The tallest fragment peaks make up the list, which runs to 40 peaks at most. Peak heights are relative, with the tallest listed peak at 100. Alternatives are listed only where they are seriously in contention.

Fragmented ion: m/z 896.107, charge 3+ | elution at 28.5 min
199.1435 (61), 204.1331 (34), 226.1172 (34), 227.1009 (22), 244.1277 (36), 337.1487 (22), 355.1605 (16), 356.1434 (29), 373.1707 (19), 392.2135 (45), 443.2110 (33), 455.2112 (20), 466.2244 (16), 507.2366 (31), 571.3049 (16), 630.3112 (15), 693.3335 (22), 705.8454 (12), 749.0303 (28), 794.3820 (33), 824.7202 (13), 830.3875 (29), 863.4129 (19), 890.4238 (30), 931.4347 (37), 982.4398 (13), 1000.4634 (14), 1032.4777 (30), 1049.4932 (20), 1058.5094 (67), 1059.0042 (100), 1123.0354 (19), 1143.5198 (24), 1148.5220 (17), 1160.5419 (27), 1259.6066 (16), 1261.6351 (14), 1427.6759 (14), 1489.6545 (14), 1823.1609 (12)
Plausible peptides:
  VVEDKPEEVTATEVQTHTSVDSTGK	99%
PTMs: none; Formula: C112H184N30O46; Theoretical neutral mass: 2685.2981 Da; Bond coverage: 12 of 24; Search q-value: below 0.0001; Neutral mass: 2685.299 Da
Fragment annotation:
199.1435 61 b2
204.1331 34 y2
226.1172 34 ?
227.1009 22 int(PE)
244.1277 36 int(DK)
337.1487 22 ?
355.1605 16 int(EDK-H2O)
356.1434 29 int(PEE)
373.1707 19 int(EDK)
392.2135 45 y4
443.2110 33 b4
455.2112 20 b8-NH3++
466.2244 16 y9++
507.2366 31 y5
571.3049 16 b5
630.3112 15 y12++
693.3335 22 y7
705.8454 12 ?
749.0303 28 ?
794.3820 33 y8
824.7202 13 ?
830.3875 29 ?
863.4129 19 ?
890.4238 30 parent-NH3+++
931.4347 37 y9
982.4398 13 ?
1000.4634 14 ?
1032.4777 30 y10
1049.4932 20 y20-H2O++
1058.5094 67 y20++
1059.0042 100 y20++ isotope
1123.0354 19 ?
1143.5198 24 y11-NH3
1148.5220 17 ?
1160.5419 27 y11
1259.6066 16 y12
1261.6351 14 ?
1427.6759 14 b13
1489.6545 14 ?
1823.1609 12 ?

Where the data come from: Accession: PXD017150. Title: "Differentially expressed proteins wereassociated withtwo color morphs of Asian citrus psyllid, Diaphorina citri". The sample was taken from Diaphorina citri. Protease: trypsin. The data come from Q Exactive.